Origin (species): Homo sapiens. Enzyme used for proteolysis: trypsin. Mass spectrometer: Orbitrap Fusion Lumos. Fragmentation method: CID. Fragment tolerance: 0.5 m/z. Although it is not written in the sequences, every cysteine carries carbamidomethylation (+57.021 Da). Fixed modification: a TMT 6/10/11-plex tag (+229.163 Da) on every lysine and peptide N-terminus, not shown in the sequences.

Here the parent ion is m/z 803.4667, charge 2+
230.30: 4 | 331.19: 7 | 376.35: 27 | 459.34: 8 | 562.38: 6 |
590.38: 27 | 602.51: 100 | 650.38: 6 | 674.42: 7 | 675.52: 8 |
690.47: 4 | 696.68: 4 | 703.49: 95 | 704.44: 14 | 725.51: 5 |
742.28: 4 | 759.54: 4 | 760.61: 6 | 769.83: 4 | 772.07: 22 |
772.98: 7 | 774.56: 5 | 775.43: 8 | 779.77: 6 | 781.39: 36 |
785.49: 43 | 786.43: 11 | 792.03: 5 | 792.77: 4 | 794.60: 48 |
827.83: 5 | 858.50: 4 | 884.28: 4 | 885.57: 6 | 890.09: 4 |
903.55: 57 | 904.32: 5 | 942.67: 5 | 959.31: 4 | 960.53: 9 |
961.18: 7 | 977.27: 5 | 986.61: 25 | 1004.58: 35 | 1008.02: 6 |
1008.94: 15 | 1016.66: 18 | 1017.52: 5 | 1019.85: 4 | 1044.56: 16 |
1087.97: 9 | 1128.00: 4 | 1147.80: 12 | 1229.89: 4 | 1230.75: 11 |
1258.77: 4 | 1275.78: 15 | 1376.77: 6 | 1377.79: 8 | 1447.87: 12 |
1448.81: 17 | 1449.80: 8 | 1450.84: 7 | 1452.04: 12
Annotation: 602.51 is y3, 703.49 is y4 or b4, 903.55 is y6, 794.60 is precursor-H2O^2+, 785.49 is b5-NH3, 1004.58 is b7, 376.35 is y1, 590.38 is b3, 986.61 is b7-H2O, 1016.66 is y7, 1275.78 is y9, 1147.80 is y8, 786.43 is b5-NH3 iso1, 1230.75 is b9, 675.52 is a4, 459.34 is b2, 331.19 is b1, 562.38 is a3, 774.56 is a5, 1017.52 is y7 iso1, 1258.77 is y9-NH3
Matches:
1. TQMLVTTPEK	99%
Molecular formula: C65[13C]8H126N14[15N]2O21S; Precursor mass error: -1.5 ppm; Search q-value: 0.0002; From protein: Activating signal cointegrator 1 complex subunit 3 (ASCC3, Q8N3C0); Protein's organism: Homo sapiens; Observed mass: 1604.919 Da